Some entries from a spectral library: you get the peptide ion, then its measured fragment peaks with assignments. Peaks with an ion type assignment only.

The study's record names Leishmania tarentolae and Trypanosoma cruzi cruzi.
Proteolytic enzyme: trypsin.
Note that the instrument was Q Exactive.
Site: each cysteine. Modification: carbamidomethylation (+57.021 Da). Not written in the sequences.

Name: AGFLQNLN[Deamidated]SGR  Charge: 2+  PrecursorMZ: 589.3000
86.097 ... 32 [Imm-L/I]
101.071 ... 5 [a2]
120.081 ... 100 [Imm-F]
158.092 ... 4 [y1-NH3]
175.118 ... 10 [y1]
232.140 ... 4 [y2]
233.164 ... 10 [internal-FL-CO]
242.150 ... 7 [internal-LQ]
261.159 ... 5 [internal-FL]
276.133 ... 41 [b3]
319.172 ... 62 [y3]
361.223 ... 7 [a4]
386.190 ... 8 [y7-H2O 2+]
389.218 ... 7 [b4]
417.173 ... 4 [y4-NH3]
434.198 ... 39 [y4]
547.281 ... 20 [y5]
661.324 ... 37 [y6]
772.356 ... 14 [y7-NH3]
789.385 ... 40 [y7]
902.463 ... 16 [y8]
ID confidence: 0.99

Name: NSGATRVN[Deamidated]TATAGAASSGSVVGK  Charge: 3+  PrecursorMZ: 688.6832
147.112 ... 11 [y1]
173.092 ... 22 [internal-AT]
174.087 ... 31 [a2]
202.082 ... 39 [b2]
204.134 ... 39 [y2]
303.203 ... 45 [y3]
528.757 ... 42 [b11-H2O 2+]
546.323 ... 28 [y6]
564.274 ... 14 [b12-H2O 2+]
592.783 ... 26 [b13-H2O 2+]
601.791 ... 28 [b13 2+]
633.358 ... 39 [y7]
686.356 ... 27 [b7]
720.388 ... 100 [y8]
791.427 ... 80 [y9]
801.382 ... 22 [b8]
862.462 ... 42 [y10]
902.435 ... 32 [b9]
919.482 ... 86 [y11]
931.977 ... 27 [y21 2+]
973.467 ... 32 [b10]
990.520 ... 24 [y12]
1202.591 ... 15 [b13]
ID confidence: 0.98